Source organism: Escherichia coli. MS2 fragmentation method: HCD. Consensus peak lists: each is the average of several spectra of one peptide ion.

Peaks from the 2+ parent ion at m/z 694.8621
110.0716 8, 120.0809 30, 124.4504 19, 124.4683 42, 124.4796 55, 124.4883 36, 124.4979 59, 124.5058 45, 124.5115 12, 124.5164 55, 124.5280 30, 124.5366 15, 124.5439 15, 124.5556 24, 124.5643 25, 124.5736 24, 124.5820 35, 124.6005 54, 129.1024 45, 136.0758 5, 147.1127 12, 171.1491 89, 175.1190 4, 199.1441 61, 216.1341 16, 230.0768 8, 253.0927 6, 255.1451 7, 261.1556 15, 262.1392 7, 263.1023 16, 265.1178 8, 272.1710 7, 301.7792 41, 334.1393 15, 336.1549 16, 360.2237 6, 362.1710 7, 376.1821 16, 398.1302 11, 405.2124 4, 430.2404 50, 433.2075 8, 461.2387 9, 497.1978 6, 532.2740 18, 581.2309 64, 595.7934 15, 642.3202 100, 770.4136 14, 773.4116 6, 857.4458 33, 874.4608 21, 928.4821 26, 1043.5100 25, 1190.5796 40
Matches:
#1 VVFDASKPDGTPR - very strong
Modified residues: none
Monoisotopic mass: 1387.7096 Da
Share of listed intensity explained: 39%
Source protein: GDP-L-fucose synthase (fcl, P32055)
Position in protein: 270-282
Order not shown by the fragments: P8-D9, G10-T11
Matched peaks: 120.0809 immonium F | 171.1491 a2 | 175.1190 y1 | 199.1441 b2 | 255.1451 y2-NH3 | 272.1710 y2 | 334.1393 internal FDA | 362.1710 internal VFD | 430.2404 y4 | 433.2075 internal VFDA | 461.2387 b4 | 532.2740 b5 | 595.7934 y11++ | 642.3202 y6 | 770.4136 y7 | 857.4458 y8 | 928.4821 y9 | 1043.5100 y10 | 1190.5796 y11